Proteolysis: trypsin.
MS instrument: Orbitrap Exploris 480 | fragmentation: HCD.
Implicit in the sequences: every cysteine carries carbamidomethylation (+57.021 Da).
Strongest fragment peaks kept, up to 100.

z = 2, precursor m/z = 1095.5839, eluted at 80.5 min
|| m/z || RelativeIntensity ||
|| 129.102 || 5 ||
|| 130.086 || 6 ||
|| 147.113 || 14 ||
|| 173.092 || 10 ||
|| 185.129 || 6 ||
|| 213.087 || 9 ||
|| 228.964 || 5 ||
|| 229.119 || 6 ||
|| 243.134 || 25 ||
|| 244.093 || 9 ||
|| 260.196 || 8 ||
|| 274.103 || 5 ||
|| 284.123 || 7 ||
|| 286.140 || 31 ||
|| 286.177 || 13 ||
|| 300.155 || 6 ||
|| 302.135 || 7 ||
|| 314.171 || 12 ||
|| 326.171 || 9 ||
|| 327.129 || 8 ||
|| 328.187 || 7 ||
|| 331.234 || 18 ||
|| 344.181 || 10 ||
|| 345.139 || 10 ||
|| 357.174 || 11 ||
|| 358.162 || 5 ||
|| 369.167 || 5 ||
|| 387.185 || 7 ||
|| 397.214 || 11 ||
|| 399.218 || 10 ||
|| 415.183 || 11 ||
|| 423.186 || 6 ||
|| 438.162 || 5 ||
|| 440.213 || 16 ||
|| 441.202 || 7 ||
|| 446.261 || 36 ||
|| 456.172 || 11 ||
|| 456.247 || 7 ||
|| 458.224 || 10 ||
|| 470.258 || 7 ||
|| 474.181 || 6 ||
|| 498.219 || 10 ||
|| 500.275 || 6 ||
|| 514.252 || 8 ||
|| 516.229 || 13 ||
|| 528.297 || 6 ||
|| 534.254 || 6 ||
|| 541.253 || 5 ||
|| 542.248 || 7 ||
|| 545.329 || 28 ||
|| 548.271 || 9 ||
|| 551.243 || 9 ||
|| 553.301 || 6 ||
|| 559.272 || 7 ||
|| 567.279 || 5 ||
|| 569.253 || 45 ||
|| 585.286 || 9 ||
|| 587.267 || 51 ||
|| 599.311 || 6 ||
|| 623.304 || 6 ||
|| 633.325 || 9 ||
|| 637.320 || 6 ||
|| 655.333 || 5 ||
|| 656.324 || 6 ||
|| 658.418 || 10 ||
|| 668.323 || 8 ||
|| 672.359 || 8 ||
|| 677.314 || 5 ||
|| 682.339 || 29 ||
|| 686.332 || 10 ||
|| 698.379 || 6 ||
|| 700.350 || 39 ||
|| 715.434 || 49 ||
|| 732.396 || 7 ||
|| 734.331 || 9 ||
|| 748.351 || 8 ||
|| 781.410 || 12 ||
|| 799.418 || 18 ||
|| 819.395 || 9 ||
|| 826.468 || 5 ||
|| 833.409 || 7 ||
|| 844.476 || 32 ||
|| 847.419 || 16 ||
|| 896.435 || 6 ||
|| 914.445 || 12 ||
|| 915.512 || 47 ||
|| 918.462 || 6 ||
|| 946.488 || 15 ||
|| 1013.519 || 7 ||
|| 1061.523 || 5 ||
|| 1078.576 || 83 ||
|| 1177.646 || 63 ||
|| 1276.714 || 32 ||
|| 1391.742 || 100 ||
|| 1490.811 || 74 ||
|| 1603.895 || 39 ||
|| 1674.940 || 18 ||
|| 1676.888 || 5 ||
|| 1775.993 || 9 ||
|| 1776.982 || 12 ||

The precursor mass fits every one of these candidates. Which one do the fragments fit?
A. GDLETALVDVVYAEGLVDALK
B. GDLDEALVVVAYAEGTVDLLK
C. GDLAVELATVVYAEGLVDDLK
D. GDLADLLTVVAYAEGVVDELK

A, GDLETALVDVVYAEGLVDALK. Matched b and y ion counts: 25 for A, 3 for B, 7 for C and 8 for D.

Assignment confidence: 99%
Ion assignments: y1-H2O = 129.102 | y1-NH3 = 130.086 | y1 = 147.113 | TA internal = 173.092 | AL internal = 185.129 | DL internal = 229.119 | LE internal = 243.134 | y2 = 260.196 | ETA-H2O internal = 284.123 | b3 = 286.140 | TAL internal = 286.177 | EGL internal = 300.155 | ETA internal = 302.135 | VDV internal = 314.171 | LET-H2O internal = 326.171 | LVD internal = 328.187 | y3 = 331.234 | LET internal = 344.181 | DLE internal = 358.162 | a4 = 387.185 | b4 = 415.183 | y4 = 446.261 | b5-H2O = 498.219 | b5 = 516.229 | y5-NH3 = 528.297 | y5 = 545.329 | a6 = 559.272 | b6-H2O = 569.253 | b6 = 587.267 | y6 = 658.418 | a7 = 672.359 | b7-H2O = 682.339 | b7 = 700.350 | y7 = 715.434 | b8-H2O = 781.410 | b8 = 799.418 | y8-H2O = 826.468 | y8 = 844.476 | b9-H2O = 896.435 | b9 = 914.445 | y9 = 915.512 | b10 = 1013.519 | y10 = 1078.576 | y11 = 1177.646 | y12 = 1276.714 | y13 = 1391.742 | y14 = 1490.811 | y15 = 1603.895 | y16 = 1674.940 | y17 = 1775.993 | y17 13C = 1776.982